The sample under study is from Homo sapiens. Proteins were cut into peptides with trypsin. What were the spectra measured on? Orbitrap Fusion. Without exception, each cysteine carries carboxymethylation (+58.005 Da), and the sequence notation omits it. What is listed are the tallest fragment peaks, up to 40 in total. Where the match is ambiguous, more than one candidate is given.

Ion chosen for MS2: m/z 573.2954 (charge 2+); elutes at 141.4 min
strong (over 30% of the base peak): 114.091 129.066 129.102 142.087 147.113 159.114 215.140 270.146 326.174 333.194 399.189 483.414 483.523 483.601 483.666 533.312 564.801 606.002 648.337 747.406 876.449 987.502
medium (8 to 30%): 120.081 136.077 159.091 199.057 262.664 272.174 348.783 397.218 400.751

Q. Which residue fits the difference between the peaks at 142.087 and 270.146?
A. It works out to 128.059, which fits glutamine (Q) (residue mass 128.059).

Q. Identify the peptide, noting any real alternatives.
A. [Formyl]-LQEVDSLWK - fairly confident, 90%

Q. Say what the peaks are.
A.
a1	114.091
y1-H2O	129.102
b1	142.087
y1	147.113
imm(W)	159.091
b2	270.146
y2	333.194
b3	399.189
y4	533.312
y5	648.337
y6	747.406
y7	876.449

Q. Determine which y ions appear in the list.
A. y1, y2, y4, y5, y6 and y7.

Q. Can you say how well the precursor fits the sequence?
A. Calculated m/z: 573.2955; error: -0.2 ppm.

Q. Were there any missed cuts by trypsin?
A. None.

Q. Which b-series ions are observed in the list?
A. b1, b2 and b3.